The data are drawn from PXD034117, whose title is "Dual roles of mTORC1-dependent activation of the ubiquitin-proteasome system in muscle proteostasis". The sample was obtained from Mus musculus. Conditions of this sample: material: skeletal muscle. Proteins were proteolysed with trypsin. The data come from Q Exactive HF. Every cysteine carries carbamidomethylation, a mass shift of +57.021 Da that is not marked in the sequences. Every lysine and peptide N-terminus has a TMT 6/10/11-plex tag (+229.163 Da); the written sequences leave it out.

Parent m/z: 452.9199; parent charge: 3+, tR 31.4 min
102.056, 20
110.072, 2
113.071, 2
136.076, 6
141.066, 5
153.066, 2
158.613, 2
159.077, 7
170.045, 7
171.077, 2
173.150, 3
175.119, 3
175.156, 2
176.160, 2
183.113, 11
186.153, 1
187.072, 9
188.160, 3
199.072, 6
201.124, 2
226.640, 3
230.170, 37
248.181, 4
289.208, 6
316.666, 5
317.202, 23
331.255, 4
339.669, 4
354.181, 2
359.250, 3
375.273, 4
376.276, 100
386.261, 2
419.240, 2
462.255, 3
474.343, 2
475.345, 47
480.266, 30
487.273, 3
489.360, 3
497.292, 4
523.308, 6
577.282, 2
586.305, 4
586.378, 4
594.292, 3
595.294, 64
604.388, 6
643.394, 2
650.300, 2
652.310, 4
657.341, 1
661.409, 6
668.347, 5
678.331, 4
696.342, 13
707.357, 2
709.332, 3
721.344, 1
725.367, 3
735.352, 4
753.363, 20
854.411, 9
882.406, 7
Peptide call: SYDTGEVK
Est. probability: 99%
Modifications: only the fixed ones
Formula: C54[13C]8H99N11[15N]2O20
Calculated monoisotopic mass: 1355.7338 Da
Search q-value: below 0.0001
Species: Mus musculus
Neutral mass: 1355.738 Da
Order taken from the database: none
Annotated peaks: y1 at 376.28, b3 at 595.29, y2 at 475.35, cleaved tag at 230.17, b2 at 480.27, b1 at 317.20, b5 at 753.36, E immonium at 102.06, b4 at 696.34, internal-GE at 187.07, a6 at 854.41, internal-TG at 159.08, b6 at 882.41, y4 at 661.41, y3 at 604.39, a1 at 289.21, Y immonium at 136.08, a4 at 668.35, internal-TG-H2O at 141.07, y3-H2O at 586.38, b4-H2O at 678.33, b5-H2O at 735.35, a5 at 725.37, b2-H2O at 462.26, y1-NH3 at 359.25, b3-H2O at 577.28, y4-H2O at 643.39